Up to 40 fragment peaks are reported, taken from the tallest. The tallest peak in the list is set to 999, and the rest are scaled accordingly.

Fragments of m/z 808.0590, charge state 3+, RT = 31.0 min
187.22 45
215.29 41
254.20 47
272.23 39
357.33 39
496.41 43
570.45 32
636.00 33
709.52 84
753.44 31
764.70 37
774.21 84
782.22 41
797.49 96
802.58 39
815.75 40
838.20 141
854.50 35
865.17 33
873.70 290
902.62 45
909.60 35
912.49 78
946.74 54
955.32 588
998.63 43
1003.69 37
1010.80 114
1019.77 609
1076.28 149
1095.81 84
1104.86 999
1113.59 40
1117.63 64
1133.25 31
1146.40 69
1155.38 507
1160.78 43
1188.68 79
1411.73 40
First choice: ITGLEYAQEFRSDDATEIHAR
Estimated confidence: firm
Modified residues: none
Chemical formula: C104H160N30O37
Precursor error: -0.4 ppm
Explained intensity: 82%
Bonds covered: 11 of 20
Precursor neutral mass: 2421.155 Da
Stretches of unproven order: E9-F10, R11-D13, A15-R21
Matched peaks:
1104.86  y19 2+
1019.77  y17 2+
955.32  y16 2+
1155.38  y20 2+
873.70  y15 2+
1076.28  y18 2+
838.20  y14 2+
1010.80  y17-H2O 2+
797.49  y7
709.52  y12 2+ or y6-NH3
1095.81  y19-H2O 2+
774.21  y13 2+
912.49  y8
254.20  b3-H2O
187.22  a2
215.29  b2
357.33  a4
272.23  b3
636.00  y11 2+

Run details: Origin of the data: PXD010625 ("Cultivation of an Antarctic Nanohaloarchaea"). Recorded for this sample: run type: fraction series; organism: Candidatus Nanohaloarchaeum antarcticus with Halorubrum lacusprofundi (enrichment co-culture); material: cells (whole cell protein extract); extract: SDS-PAGE gel slice, in-gel trypsin digest; fraction: gel slice 52-95 kDa. Cleavage enzyme: trypsin. The peptides were measured on Orbitrap Fusion Lumos. Fragments were measured at unit resolution, so match them within 0.5 m/z.